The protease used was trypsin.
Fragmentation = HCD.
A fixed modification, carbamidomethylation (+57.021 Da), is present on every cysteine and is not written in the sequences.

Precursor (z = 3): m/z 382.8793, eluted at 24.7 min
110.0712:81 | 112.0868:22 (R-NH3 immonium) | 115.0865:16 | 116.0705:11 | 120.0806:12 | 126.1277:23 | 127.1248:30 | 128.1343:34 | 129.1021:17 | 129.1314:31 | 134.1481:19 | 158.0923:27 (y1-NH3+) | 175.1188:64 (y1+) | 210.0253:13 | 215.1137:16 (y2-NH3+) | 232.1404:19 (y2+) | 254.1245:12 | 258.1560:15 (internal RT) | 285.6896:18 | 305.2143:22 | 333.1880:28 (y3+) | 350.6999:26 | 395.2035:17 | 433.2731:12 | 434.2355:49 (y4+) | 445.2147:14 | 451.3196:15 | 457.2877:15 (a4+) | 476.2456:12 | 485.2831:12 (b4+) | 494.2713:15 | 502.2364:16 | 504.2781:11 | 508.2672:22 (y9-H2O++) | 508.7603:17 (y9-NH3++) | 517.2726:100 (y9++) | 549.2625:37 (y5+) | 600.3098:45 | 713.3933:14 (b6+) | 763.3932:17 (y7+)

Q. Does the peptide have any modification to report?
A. No, none to report.

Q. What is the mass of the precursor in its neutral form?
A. 1145.616 Da, obtained as 3 × (m/z − 1.00728).

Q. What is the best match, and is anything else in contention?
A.
1. INRTLDTTGR 99%

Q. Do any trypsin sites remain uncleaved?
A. Yes, 1; the enzyme did not cut after R3.

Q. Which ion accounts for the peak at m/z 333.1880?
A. Ion: y3+. m/z: 333.1880. Corresponds to the last 3 residues (TGR), charge 1+.

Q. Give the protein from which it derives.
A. Carnitine O-palmitoyltransferase 1, liver isoform (Cpt1a, P97742, Mus musculus), residues 87 to 96.

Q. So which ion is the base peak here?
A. That's y9++ at m/z 517.2726, in other words the last 9 residues (NRTLDTTGR), charge 2+.